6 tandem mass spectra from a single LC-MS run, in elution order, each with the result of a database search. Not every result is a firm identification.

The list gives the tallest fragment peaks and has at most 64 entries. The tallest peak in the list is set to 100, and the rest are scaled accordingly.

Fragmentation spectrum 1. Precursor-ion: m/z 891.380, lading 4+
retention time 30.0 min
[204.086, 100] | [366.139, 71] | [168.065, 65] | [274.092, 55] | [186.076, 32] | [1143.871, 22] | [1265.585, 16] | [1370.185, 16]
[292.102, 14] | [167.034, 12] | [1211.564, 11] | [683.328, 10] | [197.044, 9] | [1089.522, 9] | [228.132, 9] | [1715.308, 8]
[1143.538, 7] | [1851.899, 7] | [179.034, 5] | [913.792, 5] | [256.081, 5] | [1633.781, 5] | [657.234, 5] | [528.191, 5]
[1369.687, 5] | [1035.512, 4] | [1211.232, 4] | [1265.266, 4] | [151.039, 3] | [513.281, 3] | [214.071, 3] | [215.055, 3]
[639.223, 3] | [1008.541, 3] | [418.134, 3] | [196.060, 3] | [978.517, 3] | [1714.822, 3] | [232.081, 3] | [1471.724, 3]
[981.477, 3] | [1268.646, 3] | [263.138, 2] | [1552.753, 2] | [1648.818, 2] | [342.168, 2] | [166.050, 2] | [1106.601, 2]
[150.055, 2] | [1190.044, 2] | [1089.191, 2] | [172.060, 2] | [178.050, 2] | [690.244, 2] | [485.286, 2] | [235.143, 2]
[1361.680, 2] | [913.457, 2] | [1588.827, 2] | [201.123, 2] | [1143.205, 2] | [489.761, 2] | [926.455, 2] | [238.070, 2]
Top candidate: unknown
Neutral mass: 3561.491 Da

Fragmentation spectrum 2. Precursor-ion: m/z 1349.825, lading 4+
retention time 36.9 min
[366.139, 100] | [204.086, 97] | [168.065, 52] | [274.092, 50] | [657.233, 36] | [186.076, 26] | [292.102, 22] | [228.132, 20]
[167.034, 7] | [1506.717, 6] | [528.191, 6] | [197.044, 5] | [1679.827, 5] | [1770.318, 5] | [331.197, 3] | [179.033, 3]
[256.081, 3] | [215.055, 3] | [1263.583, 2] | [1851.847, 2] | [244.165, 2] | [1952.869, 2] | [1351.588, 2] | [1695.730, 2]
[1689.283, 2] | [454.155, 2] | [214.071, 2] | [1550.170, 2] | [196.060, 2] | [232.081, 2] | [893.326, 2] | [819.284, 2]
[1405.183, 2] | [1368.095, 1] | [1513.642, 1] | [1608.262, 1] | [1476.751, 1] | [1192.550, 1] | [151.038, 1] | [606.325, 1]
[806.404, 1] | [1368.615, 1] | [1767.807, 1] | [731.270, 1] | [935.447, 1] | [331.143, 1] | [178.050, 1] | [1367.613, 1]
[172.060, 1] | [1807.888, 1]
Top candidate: LPTQNITFQTESSVAEQEAEFQSPK plus an N-glycan near 2587 Da; its composition is open, probability 90%
Neutral mass: 5395.271 Da
Assigned peaks:
ion	m/z
y2	244.165
y3	331.197
y5	606.325
y7	806.404
y8	935.447
y10	1192.550
y11	1263.583
oxonium HexNAc-2H2O	168.065
oxonium HexNAc-H2O	186.076
oxonium HexNAc	204.086
oxonium NeuAc-H2O	274.092
oxonium NeuAc	292.102
oxonium HexHexNAc	366.139
oxonium Hex2HexNAc	528.191
oxonium HexHexNAcNeuAc	657.233
Y0^2	1405.183
Y1^2	1506.717
Y2^2	1608.262
Y3^2	1689.283
Y4^2	1770.318
int(NI)	228.132

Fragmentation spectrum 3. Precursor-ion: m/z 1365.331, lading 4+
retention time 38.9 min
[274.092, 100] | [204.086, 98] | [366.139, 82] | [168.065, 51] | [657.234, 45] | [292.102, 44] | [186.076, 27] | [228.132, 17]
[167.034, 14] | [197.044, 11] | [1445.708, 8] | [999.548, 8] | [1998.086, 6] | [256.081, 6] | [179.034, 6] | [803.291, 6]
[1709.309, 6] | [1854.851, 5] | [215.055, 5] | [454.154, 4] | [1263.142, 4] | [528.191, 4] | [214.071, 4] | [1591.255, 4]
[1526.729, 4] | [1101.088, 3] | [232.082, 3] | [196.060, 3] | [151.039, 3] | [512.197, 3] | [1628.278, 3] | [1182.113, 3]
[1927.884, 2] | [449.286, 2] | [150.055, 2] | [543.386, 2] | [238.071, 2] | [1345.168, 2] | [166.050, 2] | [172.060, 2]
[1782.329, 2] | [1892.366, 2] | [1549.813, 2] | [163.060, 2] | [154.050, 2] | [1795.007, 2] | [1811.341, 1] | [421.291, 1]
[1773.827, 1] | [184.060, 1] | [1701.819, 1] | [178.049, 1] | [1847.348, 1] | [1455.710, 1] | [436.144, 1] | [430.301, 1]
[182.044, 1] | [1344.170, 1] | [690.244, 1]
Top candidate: VVLHPN[Glycan:HexNAc6Hex7Fuc1NeuAc4]YSQVDIGLIK, probability 90%
Molecular formula: C223H361N31O124 | Theoretical neutral mass: 5457.2896 Da | Cleavages seen: 3 of 15 | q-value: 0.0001 | Neutral mass: 5457.295 Da | Order taken from the database: V1-H4, P5-D11, G13-K16
Assigned peaks:
ion	m/z
y4	430.301
y5	543.386
b4	449.286
a4	421.291
oxonium HexNAc-2H2O	168.065
oxonium HexNAc-H2O	186.076
oxonium HexNAc	204.086
oxonium NeuAc-H2O	274.092
oxonium NeuAc	292.102
oxonium HexHexNAc	366.139
oxonium HexHexNAcFuc	512.197
oxonium Hex2HexNAc	528.191
oxonium HexHexNAcNeuAc	657.234
Y1^2	999.548
Y2^2	1101.088
Y3^2	1182.113
Y4^2	1263.142
Y5^2	1344.170
Y0	1795.007
Y1	1998.086
int(QV)	228.132

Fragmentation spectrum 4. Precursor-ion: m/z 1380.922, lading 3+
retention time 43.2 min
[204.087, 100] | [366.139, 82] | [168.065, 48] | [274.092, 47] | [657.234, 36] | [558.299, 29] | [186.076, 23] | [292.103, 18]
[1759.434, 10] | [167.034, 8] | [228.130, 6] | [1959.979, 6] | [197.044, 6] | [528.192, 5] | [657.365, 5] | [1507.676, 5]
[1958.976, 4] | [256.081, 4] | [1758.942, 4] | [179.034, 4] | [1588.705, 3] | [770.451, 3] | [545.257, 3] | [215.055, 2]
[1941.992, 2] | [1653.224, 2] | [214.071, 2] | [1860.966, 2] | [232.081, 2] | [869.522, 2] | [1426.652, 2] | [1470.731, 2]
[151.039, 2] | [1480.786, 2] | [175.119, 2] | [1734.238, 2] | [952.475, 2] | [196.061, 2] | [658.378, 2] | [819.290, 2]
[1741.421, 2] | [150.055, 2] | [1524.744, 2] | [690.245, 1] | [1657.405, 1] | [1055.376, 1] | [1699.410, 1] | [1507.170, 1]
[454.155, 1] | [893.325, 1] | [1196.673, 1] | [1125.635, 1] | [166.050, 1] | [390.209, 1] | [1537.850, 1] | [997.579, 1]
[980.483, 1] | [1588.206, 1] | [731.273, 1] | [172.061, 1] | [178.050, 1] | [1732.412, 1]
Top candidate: unidentified
Neutral mass: 4139.744 Da

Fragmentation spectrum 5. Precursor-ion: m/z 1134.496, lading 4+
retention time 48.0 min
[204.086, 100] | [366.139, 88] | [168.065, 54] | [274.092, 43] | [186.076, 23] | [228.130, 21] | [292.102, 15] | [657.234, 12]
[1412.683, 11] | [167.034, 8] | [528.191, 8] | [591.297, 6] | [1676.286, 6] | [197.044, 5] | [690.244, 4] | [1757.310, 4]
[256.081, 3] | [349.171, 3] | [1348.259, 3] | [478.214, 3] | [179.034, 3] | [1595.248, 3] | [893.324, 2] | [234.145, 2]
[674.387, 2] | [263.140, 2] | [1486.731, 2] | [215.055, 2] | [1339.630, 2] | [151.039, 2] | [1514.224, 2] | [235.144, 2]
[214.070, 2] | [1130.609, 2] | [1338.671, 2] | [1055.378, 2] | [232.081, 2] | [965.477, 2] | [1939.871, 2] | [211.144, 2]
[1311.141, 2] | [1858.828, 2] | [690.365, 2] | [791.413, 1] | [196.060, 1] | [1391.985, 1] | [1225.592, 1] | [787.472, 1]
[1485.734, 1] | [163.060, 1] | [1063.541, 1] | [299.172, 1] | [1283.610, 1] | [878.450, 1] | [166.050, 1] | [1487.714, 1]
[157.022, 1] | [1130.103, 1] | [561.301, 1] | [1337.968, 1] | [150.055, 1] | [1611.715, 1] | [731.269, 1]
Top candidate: VYLQGLIDC[Carbamidomethyl]YLFGNSSTVLEDSK plus an N-glycan near 1914 Da; its composition is open, probability 90%
Neutral mass: 4533.955 Da
Assigned peaks:
ion	m/z
y2	234.145
y3	349.171
y4	478.214
y5	591.297
y6	690.365
y7	791.413
y8	878.450
y9	965.477
y12	1283.610
b2	263.140
b5	561.301
b6	674.387
b7	787.472
b10	1225.592
b11	1338.671
b12	1485.734
a2	235.144
oxonium HexNAc-2H2O	168.065
oxonium HexNAc-H2O	186.076
oxonium HexNAc	204.086
oxonium NeuAc-H2O	274.092
oxonium NeuAc	292.102
oxonium HexHexNAc	366.139
oxonium Hex2HexNAc	528.191
oxonium HexHexNAcNeuAc	657.234
Y0^2	1311.141
Y1^2	1412.683
Y2^2	1514.224
Y3^2	1595.248
Y4^2	1676.286
Y5^2	1757.310
int(LQG)	299.172
b12 isotope	1486.731

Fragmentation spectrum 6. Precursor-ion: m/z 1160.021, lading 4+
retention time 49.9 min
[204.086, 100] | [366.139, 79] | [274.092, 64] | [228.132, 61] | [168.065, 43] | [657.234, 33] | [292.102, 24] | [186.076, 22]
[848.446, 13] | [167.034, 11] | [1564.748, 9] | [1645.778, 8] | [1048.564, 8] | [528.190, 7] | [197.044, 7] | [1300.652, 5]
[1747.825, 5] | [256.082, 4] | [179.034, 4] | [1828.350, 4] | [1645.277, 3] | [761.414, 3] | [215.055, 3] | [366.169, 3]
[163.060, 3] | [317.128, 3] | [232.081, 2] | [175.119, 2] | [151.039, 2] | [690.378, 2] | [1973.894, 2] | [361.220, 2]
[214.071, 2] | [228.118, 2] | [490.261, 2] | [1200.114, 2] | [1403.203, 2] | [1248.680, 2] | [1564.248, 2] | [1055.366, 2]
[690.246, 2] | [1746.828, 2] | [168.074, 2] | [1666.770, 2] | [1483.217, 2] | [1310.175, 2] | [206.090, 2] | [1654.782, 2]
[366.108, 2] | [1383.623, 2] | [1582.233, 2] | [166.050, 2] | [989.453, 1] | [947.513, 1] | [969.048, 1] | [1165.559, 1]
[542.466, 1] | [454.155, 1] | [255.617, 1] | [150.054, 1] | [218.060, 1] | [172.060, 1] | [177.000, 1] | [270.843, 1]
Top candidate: GC[Carbamidomethyl]VLLSYLNETVTVSASLESVR plus an N-glycan near 2239 Da; its composition is open, taking the precursor as the M+1 isotope peak, probability 90%
Neutral mass: 4636.055 Da
Assigned peaks:
ion	m/z
y1	175.119
y3	361.220
y4	490.261
y6	690.378
y7	761.414
y8	848.446
y9	947.513
y10	1048.564
y12	1248.680
b2	218.060
b3	317.128
oxonium HexNAc-2H2O	168.065
oxonium HexNAc-H2O	186.076
oxonium HexNAc	204.086
oxonium HexHexNAc	366.139
oxonium Hex2HexNAc	528.190
Y1^2	1300.652
Y3^2	1483.217
Y4^2	1564.248
Y5^2	1645.277
int(LN)	228.132
Y5^2 isotope	1645.778

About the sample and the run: Experimental condition: material: serum. Cleavage enzyme: trypsin. Fragmentation mode: HCD.